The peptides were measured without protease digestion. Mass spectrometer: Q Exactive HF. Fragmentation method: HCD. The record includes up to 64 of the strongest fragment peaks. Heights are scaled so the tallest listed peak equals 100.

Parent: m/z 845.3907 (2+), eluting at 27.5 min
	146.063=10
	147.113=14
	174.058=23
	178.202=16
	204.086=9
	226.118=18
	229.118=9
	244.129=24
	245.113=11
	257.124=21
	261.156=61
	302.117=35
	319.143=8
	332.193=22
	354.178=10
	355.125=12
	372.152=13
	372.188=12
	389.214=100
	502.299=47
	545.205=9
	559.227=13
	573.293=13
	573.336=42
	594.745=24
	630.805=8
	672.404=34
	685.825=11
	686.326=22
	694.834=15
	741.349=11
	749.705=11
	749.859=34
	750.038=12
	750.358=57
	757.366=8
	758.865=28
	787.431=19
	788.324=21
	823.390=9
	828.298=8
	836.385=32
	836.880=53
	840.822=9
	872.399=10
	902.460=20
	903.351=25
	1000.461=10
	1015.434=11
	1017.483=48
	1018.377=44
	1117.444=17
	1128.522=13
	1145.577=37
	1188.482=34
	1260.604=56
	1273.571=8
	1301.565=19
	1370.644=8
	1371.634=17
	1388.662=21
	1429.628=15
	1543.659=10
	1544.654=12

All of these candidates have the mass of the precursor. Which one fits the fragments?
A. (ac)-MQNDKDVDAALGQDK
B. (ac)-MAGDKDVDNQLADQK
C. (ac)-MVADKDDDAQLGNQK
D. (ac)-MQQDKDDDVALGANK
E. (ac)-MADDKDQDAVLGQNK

Choose D, (ac)-MQQDKDDDVALGANK. Matches (b and y ions) = 7 for A, 7 for B, 6 for C, 30 for D and 8 for E.

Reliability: very strong
Marked peaks: 147.113 [y1+]; 261.156 [y2+]; 332.193 [y3+]; 389.214 [y4+]; 502.299 [y5+]; 573.336 [y6+]; 672.404 [y7+]; 787.431 [y8+]; 902.460 [y9+]; 1017.483 [y10+]; 1145.577 [y11+]; 573.293 [y11++]; 1260.604 [y12+]; 630.805 [y12++]; 1388.662 [y13+]; 694.834 [y13++]; 758.865 [y14++]; 174.058 [b1+]; 302.117 [b2+]; 545.205 [b4+]; 788.324 [b6+]; 903.351 [b7+]; 1018.377 [b8+]; 1117.444 [b9+]; 559.227 [b9++]; 1188.482 [b10+]; 594.745 [b10++]; 1301.565 [b11+]; 1429.628 [b13+]; 1543.659 [b14+]; 244.129 [y2-NH3+]; 372.188 [y4-NH3+]; 1000.461 [y10-NH3+]; 1370.644 [y13-H2O+]; 1371.634 [y13-NH3+]; 685.825 [y13-H2O++]; 686.326 [y13-NH3++]; 749.859 [y14-H2O++]; 750.358 [y14-NH3++]; 146.063 [a1+]; 1273.571 [a11+]; 836.385 [p-H2O++]; 836.880 [p-NH3++]; 257.124 [internal-QQ]; 372.152 [internal-QQD]; 1544.654 [b14+ iso1]